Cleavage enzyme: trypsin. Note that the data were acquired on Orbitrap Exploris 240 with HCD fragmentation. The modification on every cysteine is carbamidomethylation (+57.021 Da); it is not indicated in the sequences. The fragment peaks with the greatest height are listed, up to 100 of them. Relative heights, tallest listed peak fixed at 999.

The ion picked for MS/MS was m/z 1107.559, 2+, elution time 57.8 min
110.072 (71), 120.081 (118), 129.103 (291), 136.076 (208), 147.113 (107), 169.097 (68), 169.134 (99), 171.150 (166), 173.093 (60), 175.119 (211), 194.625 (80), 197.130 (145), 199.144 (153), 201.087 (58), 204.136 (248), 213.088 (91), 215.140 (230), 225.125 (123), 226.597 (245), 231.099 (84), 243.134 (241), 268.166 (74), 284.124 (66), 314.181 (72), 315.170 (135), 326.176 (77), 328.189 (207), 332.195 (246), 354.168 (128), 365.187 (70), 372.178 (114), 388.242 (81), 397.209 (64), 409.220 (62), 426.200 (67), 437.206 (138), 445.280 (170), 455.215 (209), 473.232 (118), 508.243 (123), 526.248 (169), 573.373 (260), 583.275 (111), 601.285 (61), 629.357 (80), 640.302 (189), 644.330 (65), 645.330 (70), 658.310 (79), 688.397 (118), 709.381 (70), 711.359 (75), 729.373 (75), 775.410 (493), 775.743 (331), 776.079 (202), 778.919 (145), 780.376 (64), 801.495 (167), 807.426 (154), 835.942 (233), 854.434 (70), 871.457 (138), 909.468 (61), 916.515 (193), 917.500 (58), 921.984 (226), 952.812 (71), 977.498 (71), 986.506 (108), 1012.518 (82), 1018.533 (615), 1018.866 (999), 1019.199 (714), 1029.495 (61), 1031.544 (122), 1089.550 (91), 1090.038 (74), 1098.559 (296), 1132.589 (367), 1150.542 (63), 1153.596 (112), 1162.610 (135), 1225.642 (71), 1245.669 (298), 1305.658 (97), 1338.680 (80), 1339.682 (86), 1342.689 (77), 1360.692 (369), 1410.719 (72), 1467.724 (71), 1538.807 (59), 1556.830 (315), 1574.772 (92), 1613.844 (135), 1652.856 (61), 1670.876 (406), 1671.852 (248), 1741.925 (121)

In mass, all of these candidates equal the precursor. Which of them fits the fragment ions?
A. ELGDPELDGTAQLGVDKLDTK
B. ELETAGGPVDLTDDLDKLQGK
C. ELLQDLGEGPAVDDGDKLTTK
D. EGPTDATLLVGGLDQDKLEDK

Answer: B
Matching b and y ions: 3 for A, 28 for B, 4 for C and 4 for D.

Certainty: 99%
Peak assignments:
129.10	y1-H2O
147.11	y1
169.13	internal PV-CO
173.09	internal TA
197.13	internal PV
204.14	y2
213.09	internal ET-H2O
215.14	a2
225.13	b2-H2O
231.10	internal ET
243.13	b2
315.17	y3-NH3
328.19	internal VDL
332.20	y3
354.17	b3-H2O
372.18	b3
445.28	y4
455.22	b4-H2O
473.23	b4
526.25	b5-H2O
573.37	y5
583.28	b6-H2O
601.29	b6
640.30	b7-H2O
658.31	b7
688.40	y6
778.92	y14++
801.50	y7
807.43	y15++
835.94	y16++
854.43	b9
871.46	y17++
916.52	y8
921.98	y18++
977.50	y19-H2O++
986.51	y19++
1031.54	y9
1098.56	prec-H2O++
1132.59	y10
1245.67	y11
1342.69	y12-H2O
1360.69	y12
1538.81	y14-H2O
1556.83	y14
1613.84	y15
1652.86	y16-H2O
1670.88	y16
1741.93	y17